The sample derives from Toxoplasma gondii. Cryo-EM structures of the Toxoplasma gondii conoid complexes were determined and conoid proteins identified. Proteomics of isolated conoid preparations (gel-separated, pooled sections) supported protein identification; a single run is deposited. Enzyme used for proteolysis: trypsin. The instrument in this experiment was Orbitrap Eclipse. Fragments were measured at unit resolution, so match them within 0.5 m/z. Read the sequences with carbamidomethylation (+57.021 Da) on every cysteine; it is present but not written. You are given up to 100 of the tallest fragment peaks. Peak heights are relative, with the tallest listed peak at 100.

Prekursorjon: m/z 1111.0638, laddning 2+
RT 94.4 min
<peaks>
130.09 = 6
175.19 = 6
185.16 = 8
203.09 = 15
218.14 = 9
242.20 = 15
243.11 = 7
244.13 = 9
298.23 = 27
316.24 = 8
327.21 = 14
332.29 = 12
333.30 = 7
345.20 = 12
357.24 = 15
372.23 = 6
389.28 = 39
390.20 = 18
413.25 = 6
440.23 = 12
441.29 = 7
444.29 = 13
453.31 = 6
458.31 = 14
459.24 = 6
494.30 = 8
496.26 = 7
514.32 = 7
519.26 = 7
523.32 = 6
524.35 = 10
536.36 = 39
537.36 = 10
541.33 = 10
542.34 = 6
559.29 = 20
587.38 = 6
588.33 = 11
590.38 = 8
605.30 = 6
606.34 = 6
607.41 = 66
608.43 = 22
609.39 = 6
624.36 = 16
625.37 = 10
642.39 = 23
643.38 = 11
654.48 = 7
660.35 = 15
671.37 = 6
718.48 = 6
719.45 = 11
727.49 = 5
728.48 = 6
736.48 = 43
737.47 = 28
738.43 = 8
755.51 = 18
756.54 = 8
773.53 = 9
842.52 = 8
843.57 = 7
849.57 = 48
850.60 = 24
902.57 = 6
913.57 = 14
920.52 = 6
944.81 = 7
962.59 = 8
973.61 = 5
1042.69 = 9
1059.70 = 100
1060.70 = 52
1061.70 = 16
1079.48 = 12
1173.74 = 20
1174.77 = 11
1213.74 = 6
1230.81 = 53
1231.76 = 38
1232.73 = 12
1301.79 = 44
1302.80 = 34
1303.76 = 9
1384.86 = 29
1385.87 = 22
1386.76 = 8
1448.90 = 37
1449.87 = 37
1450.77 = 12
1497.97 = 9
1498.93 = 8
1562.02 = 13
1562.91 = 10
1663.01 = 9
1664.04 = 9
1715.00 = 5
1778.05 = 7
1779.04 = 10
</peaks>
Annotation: 130.09 [y_1-17], 175.19 [a_2], 185.16 [b_2-18], 203.09 [b_2], 218.14 [y_2], 298.23 [b_3-18], 316.24 [b_3], 332.29 [y_3], 372.23 [y_4-17], 389.28 [y_4], 444.29 [b_4], 536.36 [y_5], 537.36 [y_5 isotope], 541.33 [b_5-18], 559.29 [b_5], 587.38 [y_11^2+], 590.38 [y_6-17], 607.41 [y_6], 608.43 [y_6 isotope], 642.39 [b_6-18], 660.35 [b_6], 718.48 [y_7-18], 719.45 [y_7-17], 736.48 [y_7], 755.51 [b_7-18], 773.53 [b_7], 849.57 [y_8], 850.60 [y_8 isotope], 902.57 [b_8-18], 920.52 [b_8], 962.59 [y_9], 973.61 [b_9-18], 1042.69 [y_10-17], 1059.70 [y_10], 1060.70 [y_10 isotope], 1173.74 [y_11], 1174.77 [y_11 isotope], 1213.74 [y_12-17], 1230.81 [y_12], 1231.76 [y_12 isotope], 1301.79 [y_13], 1302.80 [y_13 isotope], 1448.90 [y_14], 1449.87 [y_14 isotope], 1562.02 [y_15], 1562.91 [y_15 isotope], 1663.01 [y_16], 1664.04 [y_16 isotope], 1778.05 [y_17]
Call: TTIQDTIM[Oxidation]AGNPILEAFGNAK
Estimated probability: 99%
Modifications: oxidation on M8
Molecular formula: C96H157N25O33S
Calculated monoisotopic mass: 2220.1096 Da
Mass error: +1.5 ppm
Explained intensity: 67%
Bonds covered: 18 of 20
Protein: Myosin-B/C (O00936)
Position in protein: 225-245
Organism: Toxoplasma gondii
Observed mass: 2220.113 Da
Residues the ladder does not order: A20-K21